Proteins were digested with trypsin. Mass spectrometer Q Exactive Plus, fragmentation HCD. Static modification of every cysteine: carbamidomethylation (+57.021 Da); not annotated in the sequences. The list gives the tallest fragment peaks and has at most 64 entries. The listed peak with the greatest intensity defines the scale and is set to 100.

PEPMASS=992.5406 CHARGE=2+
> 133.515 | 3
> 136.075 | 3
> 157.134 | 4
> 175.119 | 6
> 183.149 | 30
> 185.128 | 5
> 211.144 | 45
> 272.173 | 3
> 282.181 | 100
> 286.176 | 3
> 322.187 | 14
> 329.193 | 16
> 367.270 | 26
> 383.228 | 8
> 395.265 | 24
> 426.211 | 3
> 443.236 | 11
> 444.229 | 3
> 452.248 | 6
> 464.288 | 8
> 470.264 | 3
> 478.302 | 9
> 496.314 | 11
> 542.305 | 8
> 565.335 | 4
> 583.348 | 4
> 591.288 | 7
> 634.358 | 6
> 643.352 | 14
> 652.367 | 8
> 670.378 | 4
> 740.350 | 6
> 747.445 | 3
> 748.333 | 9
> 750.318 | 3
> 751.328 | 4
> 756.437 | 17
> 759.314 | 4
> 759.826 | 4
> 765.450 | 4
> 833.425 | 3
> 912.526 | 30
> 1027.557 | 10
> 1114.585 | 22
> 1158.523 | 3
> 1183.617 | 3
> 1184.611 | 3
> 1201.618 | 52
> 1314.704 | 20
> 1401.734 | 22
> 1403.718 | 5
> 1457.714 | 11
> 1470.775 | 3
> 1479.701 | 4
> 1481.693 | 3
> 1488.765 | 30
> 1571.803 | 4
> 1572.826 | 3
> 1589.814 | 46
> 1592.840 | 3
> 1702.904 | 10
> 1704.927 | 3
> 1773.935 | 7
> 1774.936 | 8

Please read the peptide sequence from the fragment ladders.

In neutral form, the 2+ precursor at m/z 992.5406 has a mass of 1983.067 Da.

Take water plus a proton (19.018) as the start and read the y series from the C-terminus:
y1 175.119: +156.101 = R
y2 272.173: +97.054 = P
y3 329.193: +57.020 = G
y4 443.236: +114.043 = N
y5 542.305: +99.069 = V
y6 643.352: +101.047 = T
y7 756.437: +113.085 = L/I
y(n) 912.526: +156.089 = a gap, perhaps R, or G + V
y(n) 1027.557: +115.031 = D
y(n) 1114.585: +87.028 = S
y(n) 1201.618: +87.033 = S
y(n) 1314.704: +113.086 = L/I
y(n) 1401.734: +87.030 = S
y(n) 1488.765: +87.031 = S
y(n) 1589.814: +101.049 = T
y(n) 1702.904: +113.090 = L/I
y(n) 1773.935: +71.031 = A
Last y -> MH+ (whole peptide): 210.14 = a gap, perhaps L/I + P

b series, N-terminal residue first, counted from a proton (1.007):
b2 211.144: +210.137 = a gap, perhaps L/I + P
b3 282.181: +71.037 = A
b4 395.265: +113.084 = L/I
b5 496.314: +101.049 = T
b6 583.348: +87.034 = S
b7 670.378: +87.030 = S

Result: [210.137 Da]ALTSSLSSD[156.089 Da]LTVNGPR, incomplete where a mass is shown. I and L are not distinguished.

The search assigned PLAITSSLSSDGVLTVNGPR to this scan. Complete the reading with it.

210.137 Da is PL, whose residues add up to 210.137.
156.089 Da is GV, whose residues add up to 156.090.
Peptide mass: 1983.064 Da (calculated).

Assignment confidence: 0.99
Labelled peaks: y(1) = 175.119; y(2) = 272.173; y(3) = 329.193; y(4) = 443.236; y(5) = 542.305; y(6) = 643.352; y(7) = 756.437; y(9) = 912.526; y(10) = 1027.557; y(11) = 1114.585; y(12) = 1201.618; y(13) = 1314.704; y(14) = 1401.734; y(15) = 1488.765; y(16) = 1589.814; y(17) = 1702.904; y(18) = 1773.935; b(2) = 211.144; b(3) = 282.181; b(4) = 395.265; b(5) = 496.314; b(6) = 583.348; b(7) = 670.378; y(4)-NH3 = 426.211; y(12)-H2O = 1183.617; y(16)-H2O = 1571.803; b(5)-H2O = 478.302; b(6)-H2O = 565.335; b(7)-H2O = 652.367; b(8)-H2O = 765.450; a(2) = 183.149; a(4) = 367.270; internal LA-CO = 157.134; internal LA = 185.128; internal AIT = 286.176; y(12)-H2O iso1 = 1184.611; y(18) iso1 = 1774.936